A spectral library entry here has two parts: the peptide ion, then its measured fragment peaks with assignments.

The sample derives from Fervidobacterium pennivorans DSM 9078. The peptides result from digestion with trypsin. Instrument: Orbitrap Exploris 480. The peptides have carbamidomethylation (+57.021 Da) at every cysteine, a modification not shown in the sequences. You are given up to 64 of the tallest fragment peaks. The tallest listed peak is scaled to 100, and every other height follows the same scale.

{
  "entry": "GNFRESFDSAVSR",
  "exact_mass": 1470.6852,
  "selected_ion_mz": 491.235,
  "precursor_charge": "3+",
  "x": [120.081,127.050,129.102,130.086,131.081,136.076,143.118,147.113,155.045,155.081,158.092,159.077,171.077,171.113,172.071,175.119,183.113,186.123,187.144,189.086,201.123,207.095,213.086,215.139,219.151,226.534,226.567,231.097,235.108,239.176,245.125,262.151,263.103,284.160,284.197,302.171,320.181,361.219,385.245,397.181,405.699,432.257,472.281,508.237,519.288,522.268,523.267,577.279,604.290,616.304,634.314,641.812,650.816,663.319,674.287,691.316,692.311,751.384,782.348,810.391,838.386,881.417,882.420,953.410],
  "rel_int": [100,14,62,11,9,33,33,20,9,6,7,6,6,46,11,30,9,6,19,7,14,26,7,44,7,6,8,25,9,8,14,23,8,6,32,19,10,50,15,8,6,31,14,8,50,7,10,6,6,9,31,8,15,7,11,16,6,9,12,8,7,7,20,13],
  "label": ["F immonium","","","","int SA-CO","","int AV-CO","","b2-NH3","","y1-NH3","int SA","","int AV","b2","y1","","","","","","","","","","","","","int SF","","y2-NH3","y2","int FD","","","","","y3","","","","y4","","","y5","","","y10^2","","y6-H2O","y6","y11-H2O^2","y11^2","a6","b6-NH3","b6","","","","a7","b7","","","b8"]
}
Confidence: secure

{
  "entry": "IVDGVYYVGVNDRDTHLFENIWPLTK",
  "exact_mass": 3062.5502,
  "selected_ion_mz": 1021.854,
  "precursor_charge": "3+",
  "x": [129.102,136.076,147.112,159.091,185.165,213.160,226.552,244.129,248.161,272.124,312.192,328.186,339.202,343.202,371.191,385.207,435.186,438.269,450.234,456.286,458.297,484.278,495.293,555.353,566.364,567.309,644.376,665.401,666.387,679.454,683.408,794.461,871.506,893.550,904.534,905.512,910.573,912.417,922.540,950.535,968.964,993.614,1000.539,1003.592,1004.582,1006.951,1023.546,1047.985,1056.492,1056.985,1057.471,1078.057,1104.525,1127.587,1147.612,1154.065,1209.116,1260.694,1282.146,1290.660,1368.710,1419.641,1426.222,2124.021],
  "rel_int": [22,16,9,11,94,39,25,9,25,36,11,15,35,9,11,40,9,8,8,26,100,15,10,8,11,13,26,8,18,9,46,29,9,24,9,18,30,10,12,13,10,13,11,28,58,10,19,15,8,11,8,27,9,24,15,8,27,8,11,46,13,8,29,8],
  "label": ["y1-H2O","Y immonium","y1","W immonium","a2","b2","","","y2","int VDG","int PLT","b3","","","int VDGV","b4","int DGVY","","","","y4","b5","","","","","y5","","","","","","y7","","","","","","","","","","y8","","","","","","","","","y18^2","","y19^2","y9","b20^2","y20^2","y10","y21-NH3^2","y21^2","y23^2","","y24^2",""]
}
Confidence: secure

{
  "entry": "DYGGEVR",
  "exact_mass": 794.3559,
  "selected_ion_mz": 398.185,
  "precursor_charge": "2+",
  "x": [120.065,120.081,129.066,129.102,130.087,133.061,135.068,136.076,143.118,146.060,147.113,155.082,156.077,158.092,167.081,171.113,175.119,188.070,191.081,195.076,206.081,212.103,213.087,226.559,233.092,234.075,241.082,241.124,244.093,251.103,257.161,261.087,269.161,269.636,270.109,274.187,279.097,284.125,310.640,311.139,315.165,343.161,345.665,380.207,382.220,384.188,389.182,389.677,403.231,404.188,460.251,481.241,500.243,509.197,517.273,538.262,550.346,578.340,620.261,622.276,634.341,639.306,677.403,690.320],
  "rel_int": [2,2,2,15,3,1,2,39,3,4,4,1,14,3,1,1,15,4,6,3,6,2,3,8,8,2,3,3,6,100,4,2,4,2,2,22,5,2,2,3,2,2,2,2,1,2,1,1,1,2,11,1,3,5,89,2,1,2,2,1,1,1,1,2],
  "label": ["","","","","","","","Y immonium","","","","","","y1-NH3","","","y1","","","","","","","","","","","","int GGE","a2","y2-NH3","b2-H2O","","","","y2","b2","","","","","int GGEV","","","","","p-H2O^2","","y3","","y4","","y5-NH3","","y5","","","","","","","","",""]
}
Confidence: secure

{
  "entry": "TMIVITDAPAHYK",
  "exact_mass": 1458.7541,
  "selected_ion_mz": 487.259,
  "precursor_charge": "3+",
  "x": [120.081,129.102,130.050,130.086,136.075,141.066,147.076,147.113,157.097,158.091,169.061,173.128,175.119,185.164,186.087,186.124,199.107,199.179,200.138,201.123,204.134,205.100,213.160,217.135,226.553,227.103,227.175,228.134,233.096,254.149,257.124,260.161,260.195,299.138,317.216,323.172,323.673,327.133,341.264,402.214,403.214,419.240,525.302,548.282,549.286,581.302,582.311,589.280,615.324,638.868,645.334,646.337,666.347,686.360,712.340,713.344,774.453,794.437,798.436,826.434,902.436,907.527,978.560,1015.515],
  "rel_int": [10,28,4,11,100,7,15,20,10,4,6,9,12,9,15,3,14,5,4,3,8,8,5,3,12,12,18,3,6,4,3,21,4,38,4,11,20,3,3,5,6,31,5,4,6,7,13,5,5,3,38,76,9,5,4,12,4,6,6,5,5,3,3,3],
  "label": ["","y1-H2O","","y1-NH3","Y immonium","","y2-NH3^2","y1","","","","","","","","","","","","","","a2","","","","","","","b2","","","","","","","","","","","","","","","","y10-NH3^2","","","","y5","","","","","y6","","","","","","","y8","","","y9"]
}
Confidence: secure

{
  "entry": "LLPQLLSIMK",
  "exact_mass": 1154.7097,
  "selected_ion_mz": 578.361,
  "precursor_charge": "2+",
  "x": [120.081,129.102,130.086,136.076,147.113,159.091,166.061,173.127,175.119,177.102,183.149,199.108,199.180,201.123,215.138,216.098,217.118,226.119,226.532,226.564,227.102,227.175,228.134,229.118,234.123,240.134,242.150,242.186,243.133,244.093,244.130,251.150,275.207,278.153,314.170,320.167,326.170,338.178,339.205,357.176,425.241,433.255,451.267,452.284,456.766,459.329,465.278,470.260,471.256,478.270,486.276,583.346,588.373,591.350,701.454,702.467,704.434,815.474,825.436,832.496,929.547,943.591,972.537,1003.590],
  "rel_int": [100,98,13,19,19,4,8,4,6,9,6,7,54,20,7,5,71,14,5,15,6,16,5,9,6,6,6,7,8,8,4,22,11,5,6,4,5,9,7,29,4,6,5,4,5,11,19,14,6,5,7,5,11,5,13,5,10,5,4,7,17,5,4,5],
  "label": ["","y1-H2O","y1-NH3","","y1","","","","","","","","a2","","","","","","","","","b2","","","","","","","","","","","","y2","","","","","int LPQ","","","","","b4","y8-NH3^2","","y8^2","","","y4","","","","y5","","","y6","y7-NH3","","y7","y8","","",""]
}
Confidence: secure